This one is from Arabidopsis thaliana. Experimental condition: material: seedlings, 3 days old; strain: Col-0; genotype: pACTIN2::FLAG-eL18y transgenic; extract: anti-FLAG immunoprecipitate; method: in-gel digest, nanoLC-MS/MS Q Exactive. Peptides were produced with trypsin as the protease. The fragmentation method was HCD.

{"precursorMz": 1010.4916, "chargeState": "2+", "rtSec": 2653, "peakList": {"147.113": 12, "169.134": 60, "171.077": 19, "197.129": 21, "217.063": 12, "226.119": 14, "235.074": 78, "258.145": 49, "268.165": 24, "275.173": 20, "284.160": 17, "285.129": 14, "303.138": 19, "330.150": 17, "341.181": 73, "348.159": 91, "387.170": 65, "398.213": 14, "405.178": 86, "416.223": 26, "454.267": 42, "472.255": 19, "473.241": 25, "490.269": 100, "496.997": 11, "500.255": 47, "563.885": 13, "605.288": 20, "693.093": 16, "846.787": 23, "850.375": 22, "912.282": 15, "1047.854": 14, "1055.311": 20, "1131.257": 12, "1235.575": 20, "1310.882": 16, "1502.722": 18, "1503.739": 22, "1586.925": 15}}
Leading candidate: M(ox)SLGLPVAATVNC(pam)ADNTGAK (fair, 75%)
Precursor neutral mass: 2018.969 Da
Identified fragments: 147.113 is y1; 275.173 is y3; 490.269 is y5; 605.288 is y6; 850.375 is y8; 1235.575 is y12; 1502.722 is y15; 235.074 is b2; 348.159 is b3; 405.178 is b4; 258.145 is y3-NH3; 472.255 is y5-H2O; 473.241 is y5-NH3; 171.077 is b2-CH4SO; 217.063 is b2-H2O; 284.160 is b3-CH4SO; 330.150 is b3-H2O; 341.181 is b4-CH4SO; 387.170 is b4-H2O; 454.267 is b5-CH4SO; 500.255 is b5-H2O; 169.134 is internal PV-CO; 197.129 is internal PV; 268.165 is internal GLP